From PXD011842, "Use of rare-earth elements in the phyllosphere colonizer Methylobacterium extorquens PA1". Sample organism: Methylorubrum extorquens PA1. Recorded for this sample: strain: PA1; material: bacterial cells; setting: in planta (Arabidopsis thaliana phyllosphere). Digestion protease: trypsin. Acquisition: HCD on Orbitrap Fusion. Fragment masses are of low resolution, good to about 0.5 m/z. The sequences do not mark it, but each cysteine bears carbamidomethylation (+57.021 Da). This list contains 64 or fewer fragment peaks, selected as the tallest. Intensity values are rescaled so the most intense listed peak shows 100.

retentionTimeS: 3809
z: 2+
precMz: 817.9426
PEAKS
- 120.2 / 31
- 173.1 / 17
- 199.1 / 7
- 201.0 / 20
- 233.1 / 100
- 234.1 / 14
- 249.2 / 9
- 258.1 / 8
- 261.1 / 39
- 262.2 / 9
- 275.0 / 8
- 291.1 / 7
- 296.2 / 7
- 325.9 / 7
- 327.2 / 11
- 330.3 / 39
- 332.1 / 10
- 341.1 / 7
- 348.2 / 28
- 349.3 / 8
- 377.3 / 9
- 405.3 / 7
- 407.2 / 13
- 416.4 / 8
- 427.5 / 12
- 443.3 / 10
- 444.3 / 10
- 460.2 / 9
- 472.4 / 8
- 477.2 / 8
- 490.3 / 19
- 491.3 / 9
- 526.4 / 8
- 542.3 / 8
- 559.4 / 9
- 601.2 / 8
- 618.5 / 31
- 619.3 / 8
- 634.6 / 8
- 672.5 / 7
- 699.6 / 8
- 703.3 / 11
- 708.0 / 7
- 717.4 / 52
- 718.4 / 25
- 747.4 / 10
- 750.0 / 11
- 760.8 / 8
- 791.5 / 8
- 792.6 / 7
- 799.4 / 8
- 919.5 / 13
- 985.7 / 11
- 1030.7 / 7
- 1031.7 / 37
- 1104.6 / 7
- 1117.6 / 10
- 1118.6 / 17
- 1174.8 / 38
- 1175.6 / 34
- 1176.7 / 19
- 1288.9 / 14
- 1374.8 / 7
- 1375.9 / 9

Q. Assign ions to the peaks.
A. a2 = 233.1; y3-NH3 = 258.1; b2 = 261.1; y3 = 275.0; b3-H2O = 330.3; b3 = 348.2; b4-H2O = 443.3; y6-H2O = 472.4; y6 = 490.3; y6 isotope = 491.3; y12^2+ = 559.4; y7-NH3 = 601.2; y7 = 618.5; y7 isotope = 619.3; y8 = 717.4; y8 isotope = 718.4; a8 = 791.5; y9-NH3 = 799.4; y11 = 1030.7; y12 = 1117.6; y13 = 1174.8; y13 isotope = 1175.6; y15 = 1374.8

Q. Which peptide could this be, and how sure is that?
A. FISLGSDVVVQSGAGAK, high, 99%

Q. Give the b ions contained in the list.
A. b2 and b3.

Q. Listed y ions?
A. y3, y6, y7, y8, y11, y12, y13 and y15.

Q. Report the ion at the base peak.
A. m/z: 233.1 | Ion: a2 | Description: the first 2 residues (FI), charge 1+, minus CO